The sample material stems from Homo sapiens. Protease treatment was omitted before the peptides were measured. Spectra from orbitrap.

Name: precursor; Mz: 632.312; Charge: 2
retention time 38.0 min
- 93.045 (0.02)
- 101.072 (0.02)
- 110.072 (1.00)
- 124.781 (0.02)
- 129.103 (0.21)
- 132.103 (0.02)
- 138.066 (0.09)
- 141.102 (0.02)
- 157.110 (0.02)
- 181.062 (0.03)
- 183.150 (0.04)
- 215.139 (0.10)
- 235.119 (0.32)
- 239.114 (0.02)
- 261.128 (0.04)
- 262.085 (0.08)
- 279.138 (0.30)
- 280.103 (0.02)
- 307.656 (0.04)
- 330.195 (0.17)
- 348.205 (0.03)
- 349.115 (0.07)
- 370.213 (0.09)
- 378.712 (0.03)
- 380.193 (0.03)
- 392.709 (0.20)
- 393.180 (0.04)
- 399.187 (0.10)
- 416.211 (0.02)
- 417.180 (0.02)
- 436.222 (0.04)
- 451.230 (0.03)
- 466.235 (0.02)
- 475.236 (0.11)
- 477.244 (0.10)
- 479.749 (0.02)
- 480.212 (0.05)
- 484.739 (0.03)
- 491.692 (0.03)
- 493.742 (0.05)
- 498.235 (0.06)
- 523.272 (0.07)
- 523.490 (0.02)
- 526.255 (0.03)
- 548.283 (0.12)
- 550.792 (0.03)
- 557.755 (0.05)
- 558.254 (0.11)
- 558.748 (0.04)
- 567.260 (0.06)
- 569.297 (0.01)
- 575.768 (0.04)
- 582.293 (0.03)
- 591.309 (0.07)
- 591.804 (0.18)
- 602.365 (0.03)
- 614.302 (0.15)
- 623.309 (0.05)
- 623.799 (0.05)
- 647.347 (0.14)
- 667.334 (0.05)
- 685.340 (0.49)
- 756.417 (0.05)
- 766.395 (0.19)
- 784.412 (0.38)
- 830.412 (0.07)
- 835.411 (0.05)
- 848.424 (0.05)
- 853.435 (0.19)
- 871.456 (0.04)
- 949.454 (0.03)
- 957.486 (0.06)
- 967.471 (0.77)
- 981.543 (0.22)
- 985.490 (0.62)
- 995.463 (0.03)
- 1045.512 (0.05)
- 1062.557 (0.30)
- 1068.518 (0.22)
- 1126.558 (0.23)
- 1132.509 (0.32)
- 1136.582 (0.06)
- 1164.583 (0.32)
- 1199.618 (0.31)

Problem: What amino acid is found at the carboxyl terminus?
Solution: Leucine or isoleucine, symbol L/I.

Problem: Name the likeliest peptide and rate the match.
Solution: HPIEHAVSNM[+15.9949]L
ID confidence: 0.99

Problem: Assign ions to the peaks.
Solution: 110.072 = H immonium, 967.471 = b9-18, 985.490 = b9, 685.340 = b6, 784.412 = b7, 1132.509 = b10, 235.119 = b2, 1062.557 = y10-64, 279.138 = y2, 1126.558 = y10, 1068.518 = b10-64, 392.709 = b7^2, 853.435 = b8-18, 766.395 = b7-18, 330.195 = b3-18, 614.302 = b5, 548.283 = internal-PIEHA, 558.254 = b10-17^2, 477.244 = b4, 215.139 = y2-64, 262.085 = internal-NM[+15.9949], 349.115 = internal-SNM[+15.9949], 957.486 = a9, 623.799 = prec-17^2, 623.309 = prec-18^2, 557.755 = b10-18^2, 667.334 = b6-18, 756.417 = a7, 480.212 = y4, 871.456 = b8, 436.222 = b8^2, 261.128 = y2-18, 393.180 = y3, 307.656 = b5^2, 348.205 = b3, 451.230 = internal-IEHA, 484.739 = b9-17^2, 380.193 = internal-IEH, 132.103 = y1, 416.211 = y4-64

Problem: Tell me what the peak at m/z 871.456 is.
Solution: You are looking at b8 at m/z 871.456, which corresponds to the first 8 residues (HPIEHAVS), charge 1+.